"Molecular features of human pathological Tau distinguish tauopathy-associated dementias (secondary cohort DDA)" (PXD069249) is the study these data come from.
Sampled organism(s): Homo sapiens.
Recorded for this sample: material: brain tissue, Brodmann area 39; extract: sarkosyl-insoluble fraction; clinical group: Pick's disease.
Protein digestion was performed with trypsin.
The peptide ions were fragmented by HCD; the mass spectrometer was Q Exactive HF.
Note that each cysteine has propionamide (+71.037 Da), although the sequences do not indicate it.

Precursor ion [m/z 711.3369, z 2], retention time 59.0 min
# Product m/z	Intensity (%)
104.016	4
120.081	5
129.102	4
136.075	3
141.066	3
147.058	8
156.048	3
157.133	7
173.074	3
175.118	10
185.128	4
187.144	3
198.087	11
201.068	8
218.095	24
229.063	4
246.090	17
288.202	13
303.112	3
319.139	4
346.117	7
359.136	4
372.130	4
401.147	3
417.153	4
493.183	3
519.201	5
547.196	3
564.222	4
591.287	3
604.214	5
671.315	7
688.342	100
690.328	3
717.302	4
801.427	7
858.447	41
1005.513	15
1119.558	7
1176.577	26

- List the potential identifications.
  ACGNFGIPCELR (confidence 0.99)

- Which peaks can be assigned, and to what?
  120.081 (imm(F)), 175.118 (y1+), 218.095 (a2+), 246.090 (b2+), 288.202 (y2+), 303.112 (b3+), 319.139 (GNF internal), 346.117 (CGN internal), 401.147 (PCE internal), 417.153 (b4+), 493.183 (CGNF internal), 547.196 (b5-NH3+), 564.222 (b5+), 591.287 (y4+), 604.214 (b6-NH3+), 671.315 (y5-NH3+), 688.342 (y5+), 717.302 (b7-NH3+), 801.427 (y6+), 858.447 (y7+), 1005.513 (y8+), 1119.558 (y9+), 1176.577 (y10+)